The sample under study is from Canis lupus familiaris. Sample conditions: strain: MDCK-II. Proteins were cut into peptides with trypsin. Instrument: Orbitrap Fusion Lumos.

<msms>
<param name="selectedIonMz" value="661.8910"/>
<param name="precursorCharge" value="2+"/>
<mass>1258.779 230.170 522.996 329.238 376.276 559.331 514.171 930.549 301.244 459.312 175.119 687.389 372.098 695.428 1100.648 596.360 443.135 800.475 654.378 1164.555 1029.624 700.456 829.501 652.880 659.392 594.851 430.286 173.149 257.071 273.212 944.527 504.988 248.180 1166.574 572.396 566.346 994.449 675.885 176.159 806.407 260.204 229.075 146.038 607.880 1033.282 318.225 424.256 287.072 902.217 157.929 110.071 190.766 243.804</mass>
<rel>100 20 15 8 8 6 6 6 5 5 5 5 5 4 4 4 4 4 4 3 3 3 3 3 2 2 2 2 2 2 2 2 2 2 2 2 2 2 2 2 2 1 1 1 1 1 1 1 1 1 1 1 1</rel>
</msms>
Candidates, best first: {"[TMT6plex]-VTEQLM[Oxidation]K[TMT6plex]": "90%"}
Modified residues: a TMT 6/10/11-plex tag on the N-terminus, oxidation on M6 and a TMT 6/10/11-plex tag on K7
Elemental formula: C52[13C]8H105N11[15N]2O17S
Calculated mass: 1321.7681 Da
Error: -0.5 ppm
Intensity explained: 29%
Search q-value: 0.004
Organism: Canis lupus
Observed mass: 1321.767 Da
Order not fixed by the main ion series: none
Matched peaks: 376.276 [y1+]; 329.238 [b1+]; 430.286 [b2+]; 559.331 [b3+]; 687.389 [b4+]; 800.475 [b5+]; 459.312 [y2-CH4SO+]; 572.396 [y3-CH4SO+]; 700.456 [y4-CH4SO+]; 829.501 [y5-CH4SO+]; 930.549 [y6-CH4SO+]; 301.244 [a1+]; 659.392 [a4+]; 652.880 [prec-H2O++]; 230.170 [intact tag]